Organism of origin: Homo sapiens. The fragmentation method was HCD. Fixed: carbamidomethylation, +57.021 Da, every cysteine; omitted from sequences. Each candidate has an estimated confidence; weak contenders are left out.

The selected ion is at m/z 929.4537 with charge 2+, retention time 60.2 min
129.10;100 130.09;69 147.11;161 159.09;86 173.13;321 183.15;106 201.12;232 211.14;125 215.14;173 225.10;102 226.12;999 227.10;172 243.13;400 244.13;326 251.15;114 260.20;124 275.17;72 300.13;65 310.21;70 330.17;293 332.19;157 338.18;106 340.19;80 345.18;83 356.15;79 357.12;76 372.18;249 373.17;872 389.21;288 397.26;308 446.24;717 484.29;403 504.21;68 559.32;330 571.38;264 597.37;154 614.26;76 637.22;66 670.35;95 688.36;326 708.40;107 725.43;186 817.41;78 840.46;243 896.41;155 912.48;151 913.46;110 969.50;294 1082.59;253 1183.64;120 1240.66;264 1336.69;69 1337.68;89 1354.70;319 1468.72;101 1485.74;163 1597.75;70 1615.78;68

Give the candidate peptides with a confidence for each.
{"[Carbamyl]-SIEMNGTLEDQLSHLK": "99%"}

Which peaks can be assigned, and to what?
- 129.10: y1-18
- 130.09: y1-17
- 147.11: y1
- 173.13: internal LS-28
- 201.12: internal LS
- 215.14: internal TL
- 225.10: internal SH
- 226.12: b2-18
- 243.13: internal IE
- 244.13: b2
- 251.15: internal HL
- 260.20: y2
- 338.18: internal LSH
- 345.18: a3
- 373.17: b3
- 397.26: y3
- 484.29: y4
- 504.21: b4
- 597.37: y5
- 708.40: y6-17
- 725.43: y6
- 840.46: y7
- 969.50: y8
- 1082.59: y9
- 1183.64: y10
- 1240.66: y11
- 1336.69: y12-18
- 1337.68: y12-17
- 1354.70: y12
- 1468.72: y13-17
- 1485.74: y13
- 1597.75: y14-17

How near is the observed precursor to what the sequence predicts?
Expected m/z 929.4542; deviation -0.5 ppm.

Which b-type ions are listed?
b2, b3 and b4.

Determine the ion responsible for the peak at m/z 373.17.
m/z 373.17 = b3; the first 3 residues (SIE), charge 1+.